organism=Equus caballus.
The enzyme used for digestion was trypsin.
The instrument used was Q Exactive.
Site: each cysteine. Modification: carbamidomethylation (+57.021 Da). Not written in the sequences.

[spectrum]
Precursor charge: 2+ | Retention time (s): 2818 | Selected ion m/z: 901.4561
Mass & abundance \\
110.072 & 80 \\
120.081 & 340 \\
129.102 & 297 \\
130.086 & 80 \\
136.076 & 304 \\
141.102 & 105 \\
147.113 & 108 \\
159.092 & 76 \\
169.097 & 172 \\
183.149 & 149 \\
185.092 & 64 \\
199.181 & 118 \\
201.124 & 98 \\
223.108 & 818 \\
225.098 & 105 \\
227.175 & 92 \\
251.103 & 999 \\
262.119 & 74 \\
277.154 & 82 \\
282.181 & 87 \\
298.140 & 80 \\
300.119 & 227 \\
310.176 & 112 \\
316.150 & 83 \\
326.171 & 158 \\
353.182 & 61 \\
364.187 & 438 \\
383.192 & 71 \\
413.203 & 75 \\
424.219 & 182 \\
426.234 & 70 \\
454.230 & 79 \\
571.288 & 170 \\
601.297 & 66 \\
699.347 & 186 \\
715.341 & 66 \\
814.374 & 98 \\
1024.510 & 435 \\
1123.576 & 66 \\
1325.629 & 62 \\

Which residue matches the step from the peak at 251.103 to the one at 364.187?
The residue matching the gap of 113.084 is leucine or isoleucine (L/I), residue mass 113.084.

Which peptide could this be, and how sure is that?
SYLLSDVPIDGAFNYK
Chance of being right: 0.99

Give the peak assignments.
b2 = 251.103, a2 = 223.108, b3 = 364.187, y9 = 1024.510, imm(F) = 120.081, imm(Y) = 136.076, y1-H2O = 129.102, y6 = 699.347, y3 = 424.219, y4 = 571.288, internal PID = 326.171, internal LL-CO = 199.181, y2 = 310.176, y1 = 147.113, y7 = 814.374, internal LS = 201.124, internal LL = 227.175, internal LSD = 316.150, internal YL = 277.154, y1-NH3 = 130.086, internal LSD-H2O = 298.140, internal PIDGA = 454.230, internal FN = 262.119, internal PIDG = 383.192, internal PIDGAF = 601.297, y10 = 1123.576, y12 = 1325.629

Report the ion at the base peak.
The ion at m/z 251.103 is b2, corresponding to the first 2 residues (SY), charge 1+.